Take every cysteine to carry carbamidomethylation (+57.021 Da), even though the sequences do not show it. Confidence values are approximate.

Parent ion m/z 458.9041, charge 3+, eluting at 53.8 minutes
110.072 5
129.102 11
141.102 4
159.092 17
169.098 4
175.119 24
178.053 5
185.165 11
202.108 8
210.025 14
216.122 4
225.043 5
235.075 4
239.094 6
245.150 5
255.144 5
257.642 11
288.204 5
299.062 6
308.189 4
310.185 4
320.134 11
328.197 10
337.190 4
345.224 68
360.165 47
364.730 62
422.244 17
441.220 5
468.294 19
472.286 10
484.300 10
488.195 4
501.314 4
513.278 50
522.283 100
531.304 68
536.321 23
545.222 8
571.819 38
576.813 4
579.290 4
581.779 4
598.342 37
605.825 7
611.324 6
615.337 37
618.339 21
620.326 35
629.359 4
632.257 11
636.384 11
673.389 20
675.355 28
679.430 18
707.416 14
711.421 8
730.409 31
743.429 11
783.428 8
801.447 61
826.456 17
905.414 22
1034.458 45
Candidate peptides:
1. LVKEDDGSWGLR | firm, 99%
PTMs: none | Formula: C60H95N17O20 | Precursor mass error: -2.5 ppm | Share of listed intensity explained: 28% | Bond coverage: 9 of 11 | Source protein: RING-type E3 ubiquitin transferase (CHLRE_03g173900v5, A8IE95) | Species: Chlamydomonas reinhardtii | Order not shown by the fragments: L1-V2
Peak assignments: y1 175.119, y2 288.204, y3 345.224, y4 531.304, y5 618.339, y6 675.355, y8 905.414, y9 1034.458, y10(2+) 581.779, y3-NH3 328.197, y4-NH3(2+) 257.642, a2 185.165, imm(W) 159.092

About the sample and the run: Organism: Chlamydomonas reinhardtii. Protease used: trypsin. These spectra were measured on Q Exactive HF.